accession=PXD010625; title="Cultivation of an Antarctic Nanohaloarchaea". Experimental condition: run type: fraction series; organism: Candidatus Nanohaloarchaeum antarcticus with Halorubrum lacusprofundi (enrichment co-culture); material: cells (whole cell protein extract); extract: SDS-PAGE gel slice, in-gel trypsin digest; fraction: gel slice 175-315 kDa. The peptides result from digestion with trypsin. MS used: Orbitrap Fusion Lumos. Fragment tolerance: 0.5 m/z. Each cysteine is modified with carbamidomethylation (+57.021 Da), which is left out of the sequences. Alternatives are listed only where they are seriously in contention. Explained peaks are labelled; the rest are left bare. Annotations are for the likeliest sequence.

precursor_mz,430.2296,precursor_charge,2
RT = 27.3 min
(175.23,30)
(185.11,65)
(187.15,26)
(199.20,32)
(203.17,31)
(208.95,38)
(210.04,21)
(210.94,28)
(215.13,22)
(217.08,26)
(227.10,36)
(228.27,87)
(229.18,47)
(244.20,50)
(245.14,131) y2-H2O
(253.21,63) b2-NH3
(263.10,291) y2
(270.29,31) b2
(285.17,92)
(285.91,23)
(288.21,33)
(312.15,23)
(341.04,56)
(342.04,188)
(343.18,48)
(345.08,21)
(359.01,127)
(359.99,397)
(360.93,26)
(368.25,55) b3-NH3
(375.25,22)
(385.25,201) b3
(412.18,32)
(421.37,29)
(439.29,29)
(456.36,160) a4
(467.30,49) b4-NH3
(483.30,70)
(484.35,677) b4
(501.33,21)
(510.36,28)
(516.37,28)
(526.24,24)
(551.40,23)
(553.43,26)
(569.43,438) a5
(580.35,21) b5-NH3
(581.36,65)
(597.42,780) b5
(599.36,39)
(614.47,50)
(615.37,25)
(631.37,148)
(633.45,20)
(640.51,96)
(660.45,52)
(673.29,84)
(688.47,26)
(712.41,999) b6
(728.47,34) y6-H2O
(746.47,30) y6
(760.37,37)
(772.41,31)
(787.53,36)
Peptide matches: {"IRDVLDE": 0.95}
Modified residues: none | Calculated mass: 858.4447 Da | Precursor mass error: -0.1 ppm | Precursor neutral mass: 858.445 Da | Residues the ladder does not order: none